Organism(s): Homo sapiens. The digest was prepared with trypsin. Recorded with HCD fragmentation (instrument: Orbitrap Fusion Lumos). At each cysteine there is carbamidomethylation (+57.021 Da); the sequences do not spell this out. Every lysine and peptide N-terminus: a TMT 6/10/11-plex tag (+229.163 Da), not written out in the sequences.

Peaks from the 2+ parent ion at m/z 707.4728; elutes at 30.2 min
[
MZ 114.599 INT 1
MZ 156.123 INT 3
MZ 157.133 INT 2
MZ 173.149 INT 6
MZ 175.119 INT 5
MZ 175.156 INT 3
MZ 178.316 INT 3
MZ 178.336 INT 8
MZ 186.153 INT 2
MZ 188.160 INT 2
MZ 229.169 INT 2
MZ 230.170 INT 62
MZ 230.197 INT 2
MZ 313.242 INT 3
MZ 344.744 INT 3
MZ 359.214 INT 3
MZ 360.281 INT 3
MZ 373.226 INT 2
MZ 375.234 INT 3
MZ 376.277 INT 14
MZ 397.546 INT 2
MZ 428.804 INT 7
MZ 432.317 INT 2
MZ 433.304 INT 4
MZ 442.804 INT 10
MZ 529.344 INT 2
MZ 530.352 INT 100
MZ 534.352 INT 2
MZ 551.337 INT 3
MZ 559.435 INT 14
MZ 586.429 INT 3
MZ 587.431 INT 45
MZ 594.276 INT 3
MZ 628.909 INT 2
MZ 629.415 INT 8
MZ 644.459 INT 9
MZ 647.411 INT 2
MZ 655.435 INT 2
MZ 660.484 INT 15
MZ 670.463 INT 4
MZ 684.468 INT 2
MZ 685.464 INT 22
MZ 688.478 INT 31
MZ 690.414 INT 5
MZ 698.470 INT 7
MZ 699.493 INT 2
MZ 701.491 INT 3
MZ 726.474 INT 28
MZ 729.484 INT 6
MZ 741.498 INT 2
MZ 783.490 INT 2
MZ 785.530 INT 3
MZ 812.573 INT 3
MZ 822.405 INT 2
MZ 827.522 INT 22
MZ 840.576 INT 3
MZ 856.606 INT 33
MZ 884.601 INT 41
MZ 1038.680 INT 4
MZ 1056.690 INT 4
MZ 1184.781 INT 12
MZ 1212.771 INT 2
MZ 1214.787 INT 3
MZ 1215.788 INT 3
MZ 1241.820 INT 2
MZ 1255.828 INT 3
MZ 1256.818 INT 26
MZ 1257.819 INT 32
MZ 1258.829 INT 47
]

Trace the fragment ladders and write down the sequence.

At charge 2+, a precursor m/z of 707.4728 gives a neutral mass of 1412.931 Da.

y ions: C-terminus first, starting mass water plus a proton (19.018):
y1 376.277: +357.259 = K(+229.16)
y2 433.304: +57.027 = G
y3 530.352: +97.048 = P
y4 629.415: +99.063 = V
y5 726.474: +97.059 = P
y6 827.522: +101.048 = T
From the final y ion to the full peptide (MH+): 586.42 = K(+229.16) with the terminal +229.16

The b ions, taken from the N-terminus, build up from a proton (1.007):
b1 587.431: +586.424 = K(+229.16) with the terminal +229.16
b2 688.478: +101.047 = T
b3 785.530: +97.052 = P
b4 884.601: +99.071 = V
b6 1038.680: +154.079 = a gap that could be G + P
Delta mass, final b ion to full peptide (MH+ minus water): 357.25 = K(+229.16)

matched_peptide = KTPVPGK; calculated_mass = 1412.932 Da.

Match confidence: 99%
Matched peaks: 530.352 y3 | 230.170 intact tag | 587.431 b1 | 884.601 b4 | 856.606 a4 | 688.478 b2 | 726.474 y5 | 827.522 y6 | 660.484 a2 | 559.435 a1 | 376.277 y1 | 442.804 b4++ | 629.415 y4 | 698.470 precursor-H2O++ | 433.304 y2 | 1038.680 b6 | 670.463 b2-H2O | 785.530 b3